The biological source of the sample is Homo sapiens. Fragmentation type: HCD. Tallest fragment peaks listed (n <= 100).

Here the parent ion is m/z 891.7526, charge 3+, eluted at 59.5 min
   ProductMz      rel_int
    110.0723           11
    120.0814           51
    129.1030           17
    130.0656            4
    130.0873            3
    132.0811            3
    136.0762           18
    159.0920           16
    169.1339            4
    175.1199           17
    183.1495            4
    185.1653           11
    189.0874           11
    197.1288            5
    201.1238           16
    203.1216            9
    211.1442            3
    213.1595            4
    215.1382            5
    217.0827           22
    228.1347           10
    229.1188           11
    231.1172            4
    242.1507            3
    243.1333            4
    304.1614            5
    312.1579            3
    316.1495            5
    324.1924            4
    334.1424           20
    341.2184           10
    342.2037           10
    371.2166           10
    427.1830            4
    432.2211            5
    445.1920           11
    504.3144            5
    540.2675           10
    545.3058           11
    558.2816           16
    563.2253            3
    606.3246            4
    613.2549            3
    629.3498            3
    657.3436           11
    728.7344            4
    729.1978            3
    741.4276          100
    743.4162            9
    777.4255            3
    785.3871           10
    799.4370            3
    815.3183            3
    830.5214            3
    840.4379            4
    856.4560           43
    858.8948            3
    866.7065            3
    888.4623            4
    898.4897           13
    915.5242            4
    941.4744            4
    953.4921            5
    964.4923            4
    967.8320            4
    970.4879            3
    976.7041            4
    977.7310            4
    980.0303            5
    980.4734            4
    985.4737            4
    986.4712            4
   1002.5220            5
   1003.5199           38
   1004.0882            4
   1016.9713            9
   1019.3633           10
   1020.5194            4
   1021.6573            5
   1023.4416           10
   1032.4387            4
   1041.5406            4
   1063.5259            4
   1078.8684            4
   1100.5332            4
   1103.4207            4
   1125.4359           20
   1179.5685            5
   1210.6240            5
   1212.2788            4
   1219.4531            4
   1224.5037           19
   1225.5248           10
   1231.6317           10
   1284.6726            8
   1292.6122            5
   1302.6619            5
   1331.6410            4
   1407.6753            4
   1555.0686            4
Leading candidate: MVAGDEETYEVFADLFDPVIQER
Estimated probability: 99%
PTMs: none
Chemical formula: C119H177N27O41S
Monoisotopic mass: 2672.2316 Da
Precursor mass error: +1.6 ppm
Share of listed intensity explained: 54%
Cleavages seen: 13 of 22
Protein: Creatine kinase U-type, mitochondrial (CKMT1A, P12532)
Order not shown by the fragments: M1-V2, A3-D5, E6-E10, D14-L15, P18-V19
Assignments: 120.0814 is immonium F | 136.0762 is immonium Y | 169.1339 is int PV-CO | 175.1199 is y1 | 185.1653 is int VI-CO | 197.1288 is int PV | 201.1238 is int EV-CO | 203.1216 is a2 | 213.1595 is int VI | 228.1347 is int VAG | 229.1188 is int EV | 231.1172 is b2 | 242.1507 is int IQ | 304.1614 is y2 | 312.1579 is int DPV | 334.1424 is int FAD | 341.2184 is int VIQ | 371.2166 is y6²⁺ | 432.2211 is y3 | 545.3058 is y4 | 741.4276 is y6 | 815.3183 is b8-H2O | 856.4560 is y7 | 1003.5199 is y8 | 1100.5332 is y18²⁺ | 1125.4359 is b10 | 1224.5037 is b11 | 1231.6317 is y10 | 1284.6726 is y11-H2O | 1302.6619 is y11